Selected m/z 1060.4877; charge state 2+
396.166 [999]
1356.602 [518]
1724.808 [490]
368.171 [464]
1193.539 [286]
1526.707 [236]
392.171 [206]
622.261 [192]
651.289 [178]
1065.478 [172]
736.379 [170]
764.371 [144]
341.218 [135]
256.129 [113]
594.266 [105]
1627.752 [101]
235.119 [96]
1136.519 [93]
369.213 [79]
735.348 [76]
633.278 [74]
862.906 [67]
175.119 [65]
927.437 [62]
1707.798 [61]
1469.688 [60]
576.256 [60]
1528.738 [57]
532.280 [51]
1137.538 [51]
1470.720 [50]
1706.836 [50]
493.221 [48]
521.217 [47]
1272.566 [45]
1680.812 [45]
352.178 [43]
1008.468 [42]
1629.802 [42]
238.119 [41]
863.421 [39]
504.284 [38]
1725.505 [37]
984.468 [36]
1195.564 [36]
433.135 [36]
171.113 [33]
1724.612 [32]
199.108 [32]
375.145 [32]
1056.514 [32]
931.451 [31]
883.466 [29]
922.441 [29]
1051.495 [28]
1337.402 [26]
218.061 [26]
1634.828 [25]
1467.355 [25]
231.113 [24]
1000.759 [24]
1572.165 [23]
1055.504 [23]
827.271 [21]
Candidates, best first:
1) (-17.03)-QFHPTGIYGAGC(+57.02)LITEGC(+57.02)R (0.99)
PTMs: cyclisation to pyroglutamate on the N-terminus, carbamidomethylation on C12 and carbamidomethylation on C18 | Monoisotopic mass: 2118.9615 Da | Mass error: -0.3 ppm | Source protein: Succinate dehydrogenase [ubiquinone] flavoprotein subunit, mitochondrial (SDHA, P31040) | Location: 294-312 | Species: Homo sapiens | Order taken from the database: Q1-H3, C12-L13, G17-C18
Labelled peaks:
  171.113 int(GI)
  175.119 y1
  199.108 int(PT)
  218.061 int(GC(+57.02))
  231.113 a2
  235.119 int(HP)
  238.119 int(PTG-H2O)
  256.129 int(PTG)
  368.171 a3
  369.213 int(PTGI)
  375.145 y3-NH3
  392.171 y3
  396.166 b3
  493.221 b4
  521.217 y4
  532.280 int(PTGIY)
  576.256 b5-H2O
  594.266 b5
  622.261 y5
  633.278 b6-H2O
  651.289 b6
  735.348 y6
  736.379 a7
  764.371 b7
  862.906 y16^2
  922.441 y17-H2O^2
  927.437 b8
  984.468 b9
  1008.468 y8
  1051.495 prec-H2O^2
  1055.504 b10
  1065.478 y9
  1136.519 y10
  1193.539 y11
  1356.602 y12
  1469.688 y13
  1526.707 y14
  1627.752 y15
  1707.798 y16-NH3
  1724.808 y16

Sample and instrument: The biological material was derived from Homo sapiens. Sample details: clinical group: histologically normal; time: adult; material: monocytes; extract: basic reversed-phase peptide fractionation; method: basic reversed-phase fractionation, LTQ Orbitrap Elite; fraction: 20. The data were collected using HCD fragmentation.